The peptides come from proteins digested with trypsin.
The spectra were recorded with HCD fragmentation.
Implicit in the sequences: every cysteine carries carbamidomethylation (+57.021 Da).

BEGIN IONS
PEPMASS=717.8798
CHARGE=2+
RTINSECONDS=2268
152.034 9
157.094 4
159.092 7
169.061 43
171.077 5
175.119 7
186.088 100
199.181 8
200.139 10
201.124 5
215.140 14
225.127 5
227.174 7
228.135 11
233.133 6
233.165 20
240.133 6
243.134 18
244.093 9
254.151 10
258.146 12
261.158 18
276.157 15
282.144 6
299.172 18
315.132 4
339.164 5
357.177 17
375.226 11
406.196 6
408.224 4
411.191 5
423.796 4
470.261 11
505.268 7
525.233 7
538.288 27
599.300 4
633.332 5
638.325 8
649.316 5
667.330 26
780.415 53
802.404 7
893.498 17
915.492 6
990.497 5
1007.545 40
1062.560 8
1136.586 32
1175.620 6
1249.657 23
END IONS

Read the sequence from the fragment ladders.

The precursor's neutral mass is 1433.745 Da, given m/z 717.8798 and charge 2+.

y series, reading in from the C-terminus, initial value water plus a proton (19.018):
y2 276.157: +257.139 = perhaps E + K, or R + T (order unknown)
y3 375.226: +99.069 = V
y4 538.288: +163.062 = Y
y5 667.330: +129.042 = E
y6 780.415: +113.085 = L/I
y7 893.498: +113.083 = L/I
y8 1007.545: +114.047 = N
y9 1136.586: +129.041 = E
y10 1249.657: +113.071 = L/I
From the last y ion to the intact peptide (MH+): 185.10 = perhaps A + N, or G + Q (order unknown)

b series | from N-terminus | start H+ (1.007):
b2 186.088: +185.081 = perhaps A + N, or G + Q (order unknown)
b3 299.172: +113.084 = L/I

These singly charged ions give only part of the sequence: [gap 185.081]LENLLEYV[gap 257.139]. I and L are not distinguished.

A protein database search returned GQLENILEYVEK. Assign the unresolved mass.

The gap of 185.081 is GQ, calculated 185.080.
The gap of 257.139 is EK, calculated 257.138.
The whole peptide comes to 1433.740 Da, against 1433.745 measured.

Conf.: 0.99
Peak identities: 169.061 = b2-NH3, 186.088 = b2, 199.181 = int(IL-CO), 200.139 = int(NI-CO), 215.140 = int(LE-CO), 227.174 = int(IL), 228.135 = int(NI), 243.134 = int(LE), 244.093 = int(EN), 258.146 = y2-H2O, 276.157 = y2, 282.144 = b3-NH3, 299.172 = b3, 357.177 = int(LEN), 375.226 = y3, 406.196 = int(LEY), 411.191 = b4-NH3, 470.261 = int(LENI), 505.268 = int(LEYV), 525.233 = b5-NH3, 538.288 = y4, 649.316 = y5-H2O, 667.330 = y5, 780.415 = y6, 893.498 = y7, 1007.545 = y8, 1136.586 = y9, 1249.657 = y10